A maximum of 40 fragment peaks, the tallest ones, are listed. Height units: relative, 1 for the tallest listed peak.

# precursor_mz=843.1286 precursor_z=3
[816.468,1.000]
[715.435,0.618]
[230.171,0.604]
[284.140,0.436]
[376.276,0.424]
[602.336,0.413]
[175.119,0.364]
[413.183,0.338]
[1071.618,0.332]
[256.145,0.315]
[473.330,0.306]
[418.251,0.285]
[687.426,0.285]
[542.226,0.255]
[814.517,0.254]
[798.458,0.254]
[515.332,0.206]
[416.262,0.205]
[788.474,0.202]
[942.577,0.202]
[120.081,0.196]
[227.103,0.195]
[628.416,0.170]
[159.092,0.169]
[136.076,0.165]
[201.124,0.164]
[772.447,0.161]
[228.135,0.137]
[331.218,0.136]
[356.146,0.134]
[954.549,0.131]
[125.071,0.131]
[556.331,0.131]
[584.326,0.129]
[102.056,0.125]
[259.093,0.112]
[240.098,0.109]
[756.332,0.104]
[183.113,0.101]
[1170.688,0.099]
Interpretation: [TMT6plex]-TSPSLTPWEEVEQVSLVQIR
Certainty: 99%
Runners-up: none
Modifications: a TMT 6/10/11-plex tag on the N-terminus
Chemical formula: C110[13C]4H184N27[15N]O36
Precursor error: +4.2 ppm
Bond coverage: 12 of 19
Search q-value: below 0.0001
Protein match: Obscurin (Obscn, A2AAJ9)
Stretches of unproven order: P3-S4, L5-T6, P7-E10, V14-S15, Q18-I19
Fragment annotation: b6 (816.468), cleaved tag (230.171), internal-PW (284.140), b4 (602.336), y1 (175.119), internal-PWE (413.183), y9 (1071.618), internal-PW-CO (256.145), b2 (418.251), internal-PWEE (542.226), y7 (814.517), b6-H2O (798.458), y4 (515.332), y3 (416.262), a6 (788.474), y8 (942.577), y5 (628.416), imm(W) (159.092), internal-SL (201.124), internal-QV (228.135), b1 (331.218), b4-H2O (584.326), imm(E) (102.056), internal-EE (259.093), internal-SL-H2O (183.113), y10 (1170.688)

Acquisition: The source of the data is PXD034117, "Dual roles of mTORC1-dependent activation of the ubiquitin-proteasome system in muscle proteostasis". Sampled organism(s): Mus musculus. The proteins underwent trypsin digestion. Spectra were acquired on Q Exactive HF.